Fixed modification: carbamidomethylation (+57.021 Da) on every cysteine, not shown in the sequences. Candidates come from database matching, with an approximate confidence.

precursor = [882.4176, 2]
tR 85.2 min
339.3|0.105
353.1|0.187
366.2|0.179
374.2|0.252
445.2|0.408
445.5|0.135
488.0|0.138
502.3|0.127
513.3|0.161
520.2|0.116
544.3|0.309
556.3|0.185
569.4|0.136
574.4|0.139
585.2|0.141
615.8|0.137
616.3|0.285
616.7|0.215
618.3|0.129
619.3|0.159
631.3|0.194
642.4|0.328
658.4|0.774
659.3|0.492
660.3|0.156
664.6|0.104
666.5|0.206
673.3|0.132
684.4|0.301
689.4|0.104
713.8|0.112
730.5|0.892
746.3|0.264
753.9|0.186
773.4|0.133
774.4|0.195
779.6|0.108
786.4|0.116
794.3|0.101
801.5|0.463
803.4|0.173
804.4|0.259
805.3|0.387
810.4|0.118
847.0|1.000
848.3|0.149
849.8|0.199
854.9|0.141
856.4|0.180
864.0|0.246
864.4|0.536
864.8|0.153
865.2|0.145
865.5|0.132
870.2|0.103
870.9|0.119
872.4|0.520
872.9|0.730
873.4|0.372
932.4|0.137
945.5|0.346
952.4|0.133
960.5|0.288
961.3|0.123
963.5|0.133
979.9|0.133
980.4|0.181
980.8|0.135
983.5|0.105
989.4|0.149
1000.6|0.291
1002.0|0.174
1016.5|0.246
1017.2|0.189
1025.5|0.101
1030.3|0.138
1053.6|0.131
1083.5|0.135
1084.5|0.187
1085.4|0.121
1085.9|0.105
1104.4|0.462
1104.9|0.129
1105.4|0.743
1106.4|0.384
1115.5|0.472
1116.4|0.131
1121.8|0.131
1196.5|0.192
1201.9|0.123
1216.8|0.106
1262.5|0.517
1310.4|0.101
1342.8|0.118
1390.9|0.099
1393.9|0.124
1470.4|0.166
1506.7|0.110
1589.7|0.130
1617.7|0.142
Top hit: EQLMFDQAAGEVAQAR, probability 99%
Formula: C74H118N22O26S; Precursor mass error: -5.8 ppm; Backbone bonds with an ion: 12 of 15; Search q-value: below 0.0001; From protein: Centrosomal protein of 162 kDa (AB1Y20_007827, A0AB34IUW9); Protein's organism: Prymnesium parvum
Fragment ions:
353.1: b(3)-H2O
374.2: y(3)
445.2: y(4)
502.3: b(4)
544.3: y(5)
631.3: b(5)-H2O
673.3: y(6)
730.5: y(7)
746.3: b(6)-H2O
753.9: y(14)++
801.5: y(8)
864.4: a(7)
872.4: y(9)
945.5: b(8)-H2O
963.5: b(8)
983.5: y(10)-NH3
1000.6: y(10)
1016.5: b(9)-H2O
1115.5: y(11)
1116.4: y(11) isotope
1262.5: y(12)
1506.7: y(14)
1589.7: b(15)

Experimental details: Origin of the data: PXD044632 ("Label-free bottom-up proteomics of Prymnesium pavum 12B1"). The sample was obtained from Prymnesium parvum. Sample conditions: strain: 12B1; material: lyophilized cell pellet; extract: tryptic peptides (urea/SDS lysate). Digestion: trypsin. Mass spectrometer: Orbitrap Fusion. Fragmentation method: CID. Fragment masses are of low resolution, good to about 0.5 m/z.